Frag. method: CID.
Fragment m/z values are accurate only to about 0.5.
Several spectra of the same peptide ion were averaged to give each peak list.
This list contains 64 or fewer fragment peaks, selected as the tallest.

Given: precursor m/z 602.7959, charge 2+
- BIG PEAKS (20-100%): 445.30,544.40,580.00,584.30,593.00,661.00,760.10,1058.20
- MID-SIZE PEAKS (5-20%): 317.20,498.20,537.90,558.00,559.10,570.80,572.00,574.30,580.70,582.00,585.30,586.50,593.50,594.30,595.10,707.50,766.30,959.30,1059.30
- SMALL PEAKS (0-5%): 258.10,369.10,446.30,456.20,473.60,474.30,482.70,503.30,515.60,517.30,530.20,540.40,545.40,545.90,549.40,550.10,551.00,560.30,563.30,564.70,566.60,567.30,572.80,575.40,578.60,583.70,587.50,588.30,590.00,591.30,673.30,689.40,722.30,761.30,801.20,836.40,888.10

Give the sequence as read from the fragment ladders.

For precursor m/z 602.7959 and charge 2+: neutral mass 1203.577 Da.

y series, C-terminal residue first, counted from water plus a proton (19.018):
y 317.20: +298.18 = a gap (residues unknown)
y 445.30: +128.10 = K/Q
y 544.40: +99.10 = V
y 707.50: +163.10 = Y
y 836.40: +128.90 = E
Whole peptide (MH+) minus the last y ion: 368.18 = a gap (residues unknown)

b fragments, read from the N-terminus, starting with one proton (1.007):
b 369.10: +368.09 = a gap (residues unknown)
b 498.20: +129.10 = E
b 661.00: +162.80 = Y
b 760.10: +99.10 = V
b 959.30: +199.20 = a gap that could be A + K/Q
b 1058.20: +98.90 = V
Step from the final b ion to the whole peptide (MH+ - H2O): 128.37 = K/Q

From b 959.30, y 317.20 and the neutral mass: 70.91 = A

So far the sequence reads {368.09}EYV(K/Q)AV(K/Q), with masses in place of the unread parts.

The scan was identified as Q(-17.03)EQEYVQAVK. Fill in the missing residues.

Gap 368.09 -> Q(-17.03)EQ (368.133)
Its calculated mass is 1203.577 Da, and the precursor gives 1203.577.

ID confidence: firm
Ion assignments: 317.20 is y3, 369.10 is b3, 445.30 is y4, 446.30 is y4 iso1, 498.20 is b4, 544.40 is y5, 545.40 is y5 iso1, 593.50 is precursor-H2O(2+), 661.00 is b5, 707.50 is y6, 760.10 is b6, 836.40 is y7, 959.30 is b8, 1058.20 is b9, 1059.30 is b9 iso1